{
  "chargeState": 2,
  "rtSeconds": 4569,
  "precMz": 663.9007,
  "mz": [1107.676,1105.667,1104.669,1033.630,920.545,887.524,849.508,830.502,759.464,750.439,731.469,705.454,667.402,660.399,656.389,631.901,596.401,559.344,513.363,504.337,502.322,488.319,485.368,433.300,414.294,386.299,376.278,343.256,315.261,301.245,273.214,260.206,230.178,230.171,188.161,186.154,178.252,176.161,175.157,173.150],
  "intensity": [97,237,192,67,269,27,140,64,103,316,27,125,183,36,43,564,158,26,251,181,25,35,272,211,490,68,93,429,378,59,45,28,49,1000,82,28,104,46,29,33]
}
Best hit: [TMT6plex]-IAVM[Oxidation]YAGK[TMT6plex]
Conf.: very high, 99%
Modifications: a TMT 6/10/11-plex tag on the N-terminus, oxidation on M4 and a TMT 6/10/11-plex tag on K8
Chemical formula: C55[13C]8H105N11[15N]2O15S
Share of listed intensity explained: 79%
Backbone bonds with an ion: 7 of 7
Protein match: Oligopeptide/dipeptide ABC transporter, ATPase subunit (Dhaf_3018, B8FZY0)
Observed mass: 1325.787 Da
Fragment ions:
230.171: tag ion
315.261: a1
343.256: b1
376.278: y1
386.299: a2
414.294: b2
433.300: y2
485.368: a3
504.337: y3
513.363: b3
596.401: b4-CH4SO
631.901: prec-CH4SO(2+)
660.399: b4
667.402: y4
750.439: y5-CH4SO
759.464: b5-CH4SO
830.502: b6-CH4SO
849.508: y6-CH4SO
887.524: b7-CH4SO
920.545: y7-CH4SO

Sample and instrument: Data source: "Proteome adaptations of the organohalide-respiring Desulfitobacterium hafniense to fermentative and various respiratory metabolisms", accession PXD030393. This sample is of Desulfitobacterium hafniense DCB-2 origin. Sample conditions: strain: DCB-2; material: cells; extract: OFF-Gel peptide fraction; fraction: 12. Protease for the digest: trypsin. Spectra were recorded on Orbitrap Fusion Lumos using HCD fragmentation.